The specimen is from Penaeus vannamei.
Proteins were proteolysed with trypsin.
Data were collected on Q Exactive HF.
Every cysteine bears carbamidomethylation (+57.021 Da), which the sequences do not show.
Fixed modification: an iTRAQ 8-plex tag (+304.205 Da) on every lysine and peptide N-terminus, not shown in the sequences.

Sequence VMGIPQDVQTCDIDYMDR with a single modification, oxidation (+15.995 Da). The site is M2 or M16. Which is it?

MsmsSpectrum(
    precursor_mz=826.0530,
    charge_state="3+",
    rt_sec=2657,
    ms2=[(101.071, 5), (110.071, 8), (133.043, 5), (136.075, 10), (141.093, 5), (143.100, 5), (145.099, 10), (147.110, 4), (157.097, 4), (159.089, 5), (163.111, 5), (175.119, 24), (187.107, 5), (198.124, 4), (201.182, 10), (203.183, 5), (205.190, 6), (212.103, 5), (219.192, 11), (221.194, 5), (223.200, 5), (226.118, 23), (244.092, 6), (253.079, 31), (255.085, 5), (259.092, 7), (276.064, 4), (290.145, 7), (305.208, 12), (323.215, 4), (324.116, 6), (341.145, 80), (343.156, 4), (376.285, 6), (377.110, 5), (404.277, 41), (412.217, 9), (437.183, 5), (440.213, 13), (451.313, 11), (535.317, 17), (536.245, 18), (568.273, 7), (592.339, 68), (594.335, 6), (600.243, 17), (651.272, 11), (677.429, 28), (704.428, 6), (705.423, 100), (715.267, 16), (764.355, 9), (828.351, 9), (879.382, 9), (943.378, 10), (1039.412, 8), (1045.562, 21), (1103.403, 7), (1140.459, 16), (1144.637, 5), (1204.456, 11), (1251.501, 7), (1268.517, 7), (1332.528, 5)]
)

Evidence: b3 at 592.339, b4 at 705.423 and b7 at 1045.562. Fits M16. Does not fit M2. The modified residue is M16: VMGIPQDVQTCDIDYM(ox)DR.

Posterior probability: 0.99
Identified fragments:
- 175.119: y1
- 290.145: y2
- 437.183: y3
- 600.243: y4
- 715.267: y5
- 828.351: y6
- 943.378: y7
- 1103.403: y8
- 1204.456: y9
- 1332.528: y10
- 404.277: b1
- 535.317: b2
- 592.339: b3
- 705.423: b4
- 1045.562: b7
- 1144.637: b8
- 536.245: y4-CH4SO
- 651.272: y5-CH4SO
- 764.355: y6-CH4SO
- 879.382: y7-CH4SO
- 1039.412: y8-CH4SO
- 1140.459: y9-CH4SO
- 1268.517: y10-CH4SO
- 376.285: a1
- 677.429: a4
- 198.124: internal PQ-CO
- 226.118: internal PQ
- 244.092: internal QD
- 276.064: internal CD
- 341.145: internal PQD
- 377.110: internal TCD
- 440.213: internal PQDV
- 568.273: internal PQDVQ
- 101.071: imm. Q
- 133.043: imm. C(cam)
- 136.075: imm. Y